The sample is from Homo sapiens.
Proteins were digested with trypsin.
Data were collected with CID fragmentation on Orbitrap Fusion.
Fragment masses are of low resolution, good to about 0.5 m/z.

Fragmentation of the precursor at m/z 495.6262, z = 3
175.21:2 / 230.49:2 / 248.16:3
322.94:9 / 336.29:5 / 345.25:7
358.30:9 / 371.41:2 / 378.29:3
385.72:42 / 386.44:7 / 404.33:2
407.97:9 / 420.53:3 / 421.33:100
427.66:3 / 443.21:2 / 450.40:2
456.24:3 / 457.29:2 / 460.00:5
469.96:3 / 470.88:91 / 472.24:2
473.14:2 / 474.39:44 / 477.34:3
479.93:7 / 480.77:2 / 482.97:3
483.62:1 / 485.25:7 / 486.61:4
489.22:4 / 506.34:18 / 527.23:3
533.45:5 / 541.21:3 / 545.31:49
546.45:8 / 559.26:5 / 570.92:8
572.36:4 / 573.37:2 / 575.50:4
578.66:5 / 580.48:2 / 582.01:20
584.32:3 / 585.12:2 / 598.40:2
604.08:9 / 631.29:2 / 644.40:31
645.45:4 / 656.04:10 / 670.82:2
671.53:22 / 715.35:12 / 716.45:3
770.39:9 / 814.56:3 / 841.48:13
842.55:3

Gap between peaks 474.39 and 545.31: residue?
Observed difference: 70.92. Matching residue: alanine (A). Residue mass: 71.04.

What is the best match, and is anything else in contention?
[TMT6plex]-AEAAVVAVAEK[Acetyl]R
How sure: secure

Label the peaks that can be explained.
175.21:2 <y1> / 230.49:2 <unknown> / 248.16:3 <unknown>
322.94:9 <y5++ or y9-H2O+++> / 336.29:5 <unknown> / 345.25:7 <y2>
358.30:9 <y6++> / 371.41:2 <unknown> / 378.29:3 <unknown>
385.72:42 <b6++> / 386.44:7 <unknown> / 404.33:2 <unknown>
407.97:9 <y7++> / 420.53:3 <unknown> / 421.33:100 <b7++>
427.66:3 <unknown> / 443.21:2 <unknown> / 450.40:2 <unknown>
456.24:3 <y3-H2O> / 457.29:2 <unknown> / 460.00:5 <unknown>
469.96:3 <unknown> / 470.88:91 <b8++> / 472.24:2 <unknown>
473.14:2 <unknown> / 474.39:44 <y3> / 477.34:3 <unknown>
479.93:7 <unknown> / 480.77:2 <unknown> / 482.97:3 <unknown>
483.62:1 <unknown> / 485.25:7 <unknown> / 486.61:4 <unknown>
489.22:4 <unknown> / 506.34:18 <b9++> / 527.23:3 <unknown>
533.45:5 <unknown> / 541.21:3 <unknown> / 545.31:49 <y4>
546.45:8 <y4 iso1> / 559.26:5 <unknown> / 570.92:8 <b10++>
572.36:4 <b4> / 573.37:2 <b4 iso1> / 575.50:4 <unknown>
578.66:5 <unknown> / 580.48:2 <unknown> / 582.01:20 <unknown>
584.32:3 <unknown> / 585.12:2 <unknown> / 598.40:2 <unknown>
604.08:9 <unknown> / 631.29:2 <unknown> / 644.40:31 <y5>
645.45:4 <y5 iso1> / 656.04:10 <b11++> / 670.82:2 <unknown>
671.53:22 <b5> / 715.35:12 <y6> / 716.45:3 <y6 iso1>
770.39:9 <b6> / 814.56:3 <y7> / 841.48:13 <b7>
842.55:3 <b7 iso1>

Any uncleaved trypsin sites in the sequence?
The peptide contains none.